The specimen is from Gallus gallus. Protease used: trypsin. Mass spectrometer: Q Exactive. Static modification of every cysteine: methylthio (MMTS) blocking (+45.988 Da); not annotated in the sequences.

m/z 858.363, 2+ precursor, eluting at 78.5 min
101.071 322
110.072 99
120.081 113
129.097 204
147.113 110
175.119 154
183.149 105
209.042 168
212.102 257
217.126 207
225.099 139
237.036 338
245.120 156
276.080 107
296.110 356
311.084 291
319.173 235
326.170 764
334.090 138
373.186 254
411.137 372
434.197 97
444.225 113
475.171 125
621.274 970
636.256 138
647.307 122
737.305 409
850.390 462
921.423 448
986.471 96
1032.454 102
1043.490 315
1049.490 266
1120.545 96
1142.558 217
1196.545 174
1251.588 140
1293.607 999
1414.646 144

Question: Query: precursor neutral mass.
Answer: A neutral mass of 1714.711 Da follows from (m/z − 1.00728) × 2.

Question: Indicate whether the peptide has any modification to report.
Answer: No, none to report.

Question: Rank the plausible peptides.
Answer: CSGEPFQAITSDDSGR
Estimated confidence: 0.90
Also possible: none close

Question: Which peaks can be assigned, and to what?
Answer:
- y1, 175.119
- y3, 319.173
- y4, 434.197
- y6, 636.256
- y7, 737.305
- y8, 850.390
- y9, 921.423
- y10, 1049.490
- y11, 1196.545
- y12, 1293.607
- y12++, 647.307
- b2, 237.036
- y10-NH3, 1032.454
- a2, 209.042
- internal PFQ, 373.186
- internal PFQA, 444.225
- immonium Q, 101.071
- immonium F, 120.081